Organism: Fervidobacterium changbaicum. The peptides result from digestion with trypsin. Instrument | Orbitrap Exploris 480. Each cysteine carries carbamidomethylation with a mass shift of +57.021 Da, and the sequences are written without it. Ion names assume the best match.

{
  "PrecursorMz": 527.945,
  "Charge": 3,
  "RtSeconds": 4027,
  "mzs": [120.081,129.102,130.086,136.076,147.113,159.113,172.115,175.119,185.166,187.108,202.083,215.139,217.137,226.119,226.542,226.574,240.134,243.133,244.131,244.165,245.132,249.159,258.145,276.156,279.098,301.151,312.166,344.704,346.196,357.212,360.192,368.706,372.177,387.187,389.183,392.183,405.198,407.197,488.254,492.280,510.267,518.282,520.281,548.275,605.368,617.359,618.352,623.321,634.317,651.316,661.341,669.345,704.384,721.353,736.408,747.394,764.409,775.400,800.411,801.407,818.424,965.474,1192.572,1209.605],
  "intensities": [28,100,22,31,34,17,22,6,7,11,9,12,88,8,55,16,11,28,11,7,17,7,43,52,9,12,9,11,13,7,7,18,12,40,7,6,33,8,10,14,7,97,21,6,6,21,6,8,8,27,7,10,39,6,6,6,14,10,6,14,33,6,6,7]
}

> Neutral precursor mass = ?
Using (m/z − 1.00728) × 3, the mass is 1580.813 Da.

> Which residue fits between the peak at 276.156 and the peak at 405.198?
A difference of 129.042 is observed; it matches glutamate (E), residue mass 129.043.

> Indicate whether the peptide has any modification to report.
No modification to report.

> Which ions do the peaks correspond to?
147.113 → y1
276.156 → y2
405.198 → y3
518.282 → y4
704.384 → y6
818.424 → y7
1209.605 → y10
669.345 → y11^2+
245.132 → b2
488.254 → b4
651.316 → b5
965.474 → b8
129.102 → y1-H2O
130.086 → y1-NH3
258.145 → y2-H2O
387.187 → y3-H2O
800.411 → y7-H2O
1192.572 → y10-NH3
217.137 → a2
623.321 → a5
159.113 → internal-SV-CO
187.108 → internal-SV
202.083 → internal-NS
215.139 → internal-IE-CO
243.133 → internal-IE
244.131 → internal-KD
279.098 → internal-DY
301.151 → internal-NSV
357.212 → internal-IKD
372.177 → internal-IEE
392.183 → internal-DYL
136.076 → imm Y

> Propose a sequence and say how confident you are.
* MIKDYLNSVIEEK (prob. 0.99)

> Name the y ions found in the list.
y1, y2, y3, y4, y6, y7, y10 and y11.

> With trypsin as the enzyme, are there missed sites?
Cleavage did not occur after K3; the total is 1.

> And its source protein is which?
Uncharacterized protein (CBS1_09845, A0AAE6CEL3), residues 1 to 13.

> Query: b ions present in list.
b2, b4, b5 and b8.